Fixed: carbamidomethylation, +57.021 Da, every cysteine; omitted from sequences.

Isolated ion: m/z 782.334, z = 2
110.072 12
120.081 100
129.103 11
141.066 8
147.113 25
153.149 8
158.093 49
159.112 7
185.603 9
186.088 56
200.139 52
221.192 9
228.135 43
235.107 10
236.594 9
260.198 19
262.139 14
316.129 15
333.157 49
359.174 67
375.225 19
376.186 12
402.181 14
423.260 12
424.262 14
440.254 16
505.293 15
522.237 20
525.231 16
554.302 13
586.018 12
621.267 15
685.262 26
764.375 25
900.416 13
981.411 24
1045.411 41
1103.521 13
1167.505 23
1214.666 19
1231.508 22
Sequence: NAFSVNM[Oxidation]VCGSSM[Oxidation]K, probability 90%
Explained intensity: 49%; Observed mass: 1562.653 Da
Peak assignments:
immonium F	120.081
b2	186.088
b3	333.157
a2	158.093
y9	1045.411
y6	685.262
y1	147.113
y9-CH4SO	981.411
y11	1231.508
y5	525.231
b3-NH3	316.129
y6-CH4SO	621.267
b4-H2O	402.181
y1-H2O	129.103
int FS	235.107

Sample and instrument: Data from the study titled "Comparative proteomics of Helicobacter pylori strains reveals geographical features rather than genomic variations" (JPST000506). Recorded for this sample: organism: Helicobacter pylori. Proteins were cut into peptides with trypsin.